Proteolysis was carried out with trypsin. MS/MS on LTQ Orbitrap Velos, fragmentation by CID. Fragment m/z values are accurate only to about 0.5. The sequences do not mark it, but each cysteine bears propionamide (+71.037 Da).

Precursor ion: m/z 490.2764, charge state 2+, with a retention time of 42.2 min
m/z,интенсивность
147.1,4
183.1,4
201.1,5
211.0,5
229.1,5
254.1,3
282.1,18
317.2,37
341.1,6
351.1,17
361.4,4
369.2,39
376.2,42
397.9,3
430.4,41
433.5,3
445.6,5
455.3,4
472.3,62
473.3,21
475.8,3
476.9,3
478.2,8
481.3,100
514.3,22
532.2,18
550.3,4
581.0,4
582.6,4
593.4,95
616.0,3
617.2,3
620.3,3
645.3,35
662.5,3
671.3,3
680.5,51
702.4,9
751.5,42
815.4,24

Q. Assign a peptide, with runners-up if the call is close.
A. EVASYLGLK
P(correct): 99%

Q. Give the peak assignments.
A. y1 = 147.1, y3 = 317.2, y4 = 430.4, y5 = 593.4, y6 = 680.5, y7 = 751.5, y7 2+ = 376.2, b2 = 229.1, b5 = 550.3, y6-H2O = 662.5, b3-H2O = 282.1, b4-H2O = 369.2, b5-H2O = 532.2, b6-H2O = 645.3, b7-H2O = 702.4, b8-H2O = 815.4, a2 = 201.1, precursor-H2O 2+ = 481.3

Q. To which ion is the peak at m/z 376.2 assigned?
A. That peak, m/z 376.2, is y7 2+: the last 7 residues (ASYLGLK), charge 2+.